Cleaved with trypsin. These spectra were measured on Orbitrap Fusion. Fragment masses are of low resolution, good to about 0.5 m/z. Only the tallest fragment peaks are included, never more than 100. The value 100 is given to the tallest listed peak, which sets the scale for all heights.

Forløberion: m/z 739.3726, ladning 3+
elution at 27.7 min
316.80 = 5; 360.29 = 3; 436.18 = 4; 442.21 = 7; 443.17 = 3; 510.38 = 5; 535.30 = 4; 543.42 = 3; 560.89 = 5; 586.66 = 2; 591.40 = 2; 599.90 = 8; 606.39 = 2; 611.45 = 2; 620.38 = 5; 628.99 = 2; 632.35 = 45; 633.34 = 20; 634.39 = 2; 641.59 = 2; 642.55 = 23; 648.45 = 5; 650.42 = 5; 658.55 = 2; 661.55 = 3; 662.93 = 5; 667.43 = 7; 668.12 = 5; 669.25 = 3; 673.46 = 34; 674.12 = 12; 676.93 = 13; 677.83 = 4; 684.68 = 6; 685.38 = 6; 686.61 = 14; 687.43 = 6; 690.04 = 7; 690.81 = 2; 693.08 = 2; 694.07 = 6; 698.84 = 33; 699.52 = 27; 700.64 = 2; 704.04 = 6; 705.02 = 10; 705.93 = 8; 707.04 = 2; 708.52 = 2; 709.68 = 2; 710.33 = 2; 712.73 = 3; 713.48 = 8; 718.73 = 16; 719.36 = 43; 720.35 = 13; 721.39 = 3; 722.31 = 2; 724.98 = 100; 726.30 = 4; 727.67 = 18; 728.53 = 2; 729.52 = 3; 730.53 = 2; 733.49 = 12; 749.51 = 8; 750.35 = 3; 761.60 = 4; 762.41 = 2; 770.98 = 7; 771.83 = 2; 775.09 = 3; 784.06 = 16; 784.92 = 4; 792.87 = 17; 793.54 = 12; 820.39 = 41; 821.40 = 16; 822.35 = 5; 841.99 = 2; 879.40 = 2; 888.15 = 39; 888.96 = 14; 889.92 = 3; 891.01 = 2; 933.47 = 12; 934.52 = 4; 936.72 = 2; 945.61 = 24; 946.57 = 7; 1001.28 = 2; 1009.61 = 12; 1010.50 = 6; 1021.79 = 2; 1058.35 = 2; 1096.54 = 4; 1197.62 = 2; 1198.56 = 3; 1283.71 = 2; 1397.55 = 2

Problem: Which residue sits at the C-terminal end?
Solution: R, that is, arginine.

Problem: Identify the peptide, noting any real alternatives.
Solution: TPKDYREETYLTSPVFNR
Confidence in the match: secure

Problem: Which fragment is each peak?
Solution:
436.18: y3
442.21: b4
443.17: b4 isotope
535.30: y4
560.89: b9 2+
632.35: y5
633.34: y5 isotope
642.55: b10 2+
673.46: y16 3+
698.84: b11 2+
719.36: y6
720.35: y6 isotope
749.51: b12 2+
784.06: b13-H2O 2+
792.87: b13 2+
820.39: y7
821.40: y7 isotope
888.15: y14 2+
933.47: y8
934.52: y8 isotope
945.61: y15 2+
1009.61: y16 2+
1096.54: y9
1197.62: y10
1283.71: b10

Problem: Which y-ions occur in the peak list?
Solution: y3, y4, y5, y6, y7, y8, y9, y10, y14, y15 and y16.

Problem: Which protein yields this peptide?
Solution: Trimethylamine methyltransferase (B2M23_02255, A0AAC9QRJ9), residues 414 to 431; number of other genes with the same peptide: 1.